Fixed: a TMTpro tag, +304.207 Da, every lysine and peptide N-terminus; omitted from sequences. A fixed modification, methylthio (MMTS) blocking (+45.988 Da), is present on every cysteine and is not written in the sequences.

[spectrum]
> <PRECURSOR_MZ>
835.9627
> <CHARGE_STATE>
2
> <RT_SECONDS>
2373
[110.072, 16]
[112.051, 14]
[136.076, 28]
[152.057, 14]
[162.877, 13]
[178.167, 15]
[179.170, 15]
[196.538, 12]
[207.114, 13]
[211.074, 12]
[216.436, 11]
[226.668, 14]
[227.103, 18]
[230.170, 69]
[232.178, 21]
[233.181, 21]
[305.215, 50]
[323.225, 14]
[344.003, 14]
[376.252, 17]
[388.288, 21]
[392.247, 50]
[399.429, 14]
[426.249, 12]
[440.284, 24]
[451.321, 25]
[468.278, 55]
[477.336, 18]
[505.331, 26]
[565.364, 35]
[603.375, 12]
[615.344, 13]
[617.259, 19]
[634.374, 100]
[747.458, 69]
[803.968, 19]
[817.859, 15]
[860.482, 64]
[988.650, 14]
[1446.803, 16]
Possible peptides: {"SIELPM(+15.99)DNK": "99%"}
Molecular formula: C60[13C]14H125N13[15N]4O23S | Bonds covered: 6 of 8 | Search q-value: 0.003 | Peptide ends: one end was not made by the enzyme | Order not fixed by the main ion series: P5-D7
Annotated peaks:
305.215 → cleaved tag
392.247 → b1
451.321 → y1
477.336 → a2
505.331 → b2
565.364 → y2
634.374 → b3
747.458 → b4
803.968 → precursor-CH4SO²⁺
860.482 → y5-CH4SO

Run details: The sample was prepared from Homo sapiens. Conditions of this sample: strain: LNCaP; material: nuclear lysate. The proteins underwent trypsin digestion. The measurements used Orbitrap Exploris 480 as the mass spectrometer and HCD for fragmentation.